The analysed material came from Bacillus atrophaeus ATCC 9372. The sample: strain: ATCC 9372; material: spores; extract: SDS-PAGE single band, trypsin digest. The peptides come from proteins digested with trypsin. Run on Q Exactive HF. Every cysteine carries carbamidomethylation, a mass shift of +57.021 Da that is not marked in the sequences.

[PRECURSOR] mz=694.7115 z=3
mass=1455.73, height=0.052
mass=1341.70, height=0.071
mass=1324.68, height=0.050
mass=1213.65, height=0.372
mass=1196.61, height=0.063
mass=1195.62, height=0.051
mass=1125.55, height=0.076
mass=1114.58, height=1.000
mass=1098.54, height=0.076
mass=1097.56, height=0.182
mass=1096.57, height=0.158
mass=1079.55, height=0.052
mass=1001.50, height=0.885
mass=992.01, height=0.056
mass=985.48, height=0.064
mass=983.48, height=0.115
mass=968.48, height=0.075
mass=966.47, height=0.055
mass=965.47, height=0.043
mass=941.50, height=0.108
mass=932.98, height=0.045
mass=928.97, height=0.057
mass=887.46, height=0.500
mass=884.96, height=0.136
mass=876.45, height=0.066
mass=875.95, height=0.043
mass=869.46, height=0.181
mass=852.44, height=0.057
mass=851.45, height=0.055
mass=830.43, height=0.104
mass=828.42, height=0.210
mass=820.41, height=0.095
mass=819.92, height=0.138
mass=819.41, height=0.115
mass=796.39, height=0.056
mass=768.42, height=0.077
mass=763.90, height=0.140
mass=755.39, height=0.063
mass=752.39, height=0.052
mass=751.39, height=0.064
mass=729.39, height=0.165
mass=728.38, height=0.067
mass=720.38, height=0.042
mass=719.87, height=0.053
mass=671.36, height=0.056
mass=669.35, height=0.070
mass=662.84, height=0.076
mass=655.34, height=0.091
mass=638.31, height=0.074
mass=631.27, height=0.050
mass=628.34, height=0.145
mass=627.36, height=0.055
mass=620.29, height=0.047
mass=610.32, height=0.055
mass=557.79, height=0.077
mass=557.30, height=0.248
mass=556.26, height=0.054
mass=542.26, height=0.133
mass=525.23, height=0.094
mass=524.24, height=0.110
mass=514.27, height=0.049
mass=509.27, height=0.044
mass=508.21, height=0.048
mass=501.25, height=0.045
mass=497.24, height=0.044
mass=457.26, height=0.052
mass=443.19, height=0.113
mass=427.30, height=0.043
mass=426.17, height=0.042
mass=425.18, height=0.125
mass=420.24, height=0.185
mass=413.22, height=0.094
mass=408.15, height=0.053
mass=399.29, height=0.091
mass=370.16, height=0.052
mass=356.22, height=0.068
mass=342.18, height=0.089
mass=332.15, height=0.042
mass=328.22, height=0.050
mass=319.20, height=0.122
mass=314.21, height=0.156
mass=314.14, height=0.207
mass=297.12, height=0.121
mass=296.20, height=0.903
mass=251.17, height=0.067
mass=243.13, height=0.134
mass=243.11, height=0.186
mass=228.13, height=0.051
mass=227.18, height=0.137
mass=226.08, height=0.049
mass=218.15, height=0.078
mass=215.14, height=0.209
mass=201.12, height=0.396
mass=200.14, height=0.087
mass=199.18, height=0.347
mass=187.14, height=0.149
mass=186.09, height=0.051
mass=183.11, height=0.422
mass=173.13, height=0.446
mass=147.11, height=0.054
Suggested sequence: VTLIEANQVLNGTTAHTTAK 99%
Chemical formula: C89H152N26O31 | Precursor error: +0.5 ppm | Bond coverage: 19 of 19 | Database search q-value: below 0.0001 | Measured neutral mass: 2081.113 Da
Peak labels: 147.11 [y1+]; 173.13 [a2+]; 183.11 [b2-H2O+]; 186.09 [internal AN]; 187.14 [internal TL-CO]; 199.18 [internal LI-CO]; 200.14 [y2-H2O+]; 201.12 [b2+]; 215.14 [internal TL]; 218.15 [y2+]; 227.18 [internal LI]; 228.13 [internal QV]; 243.11 [internal NQ]; 243.13 [internal IE]; 296.20 [b3-H2O+]; 314.14 [internal ANQ]; 314.21 [b3+]; 319.20 [y3+]; 328.22 [internal TLI]; 342.18 [internal NQV]; 356.22 [internal LIE]; 399.29 [a4+]; 413.22 [internal ANQV]; 420.24 [y4+]; 427.30 [b4+]; 443.19 [internal EANQ]; 457.26 [internal TLIE]; 501.25 [y10++]; 557.30 [y5+]; 557.79 [y11++]; 610.32 [y6-H2O+]; 628.34 [y6+]; 662.84 [y13-NH3++]; 671.36 [y13++]; 719.87 [y14-NH3++]; 728.38 [y14++]; 729.39 [y7+]; 755.39 [y15-NH3++]; 763.90 [y15++]; 819.41 [y16-H2O++]; 819.92 [y16-NH3++]; 828.42 [y16++]; 830.43 [y8+]; 851.45 [b8-H2O+]; 852.44 [b8-NH3+]; 875.95 [y17-H2O++]; 876.45 [y17-NH3++]; 884.96 [y17++]; 887.46 [y9+]; 932.98 [b18++]; 941.50 [y18++]; 983.48 [y10-H2O+]; 992.01 [y19++]; 1001.50 [y10+]; 1096.57 [y11-H2O+]; 1097.56 [y11-NH3+]; 1114.58 [y11+]; 1196.61 [y12-NH3+]; 1213.65 [y12+]; 1324.68 [y13-NH3+]; 1341.70 [y13+]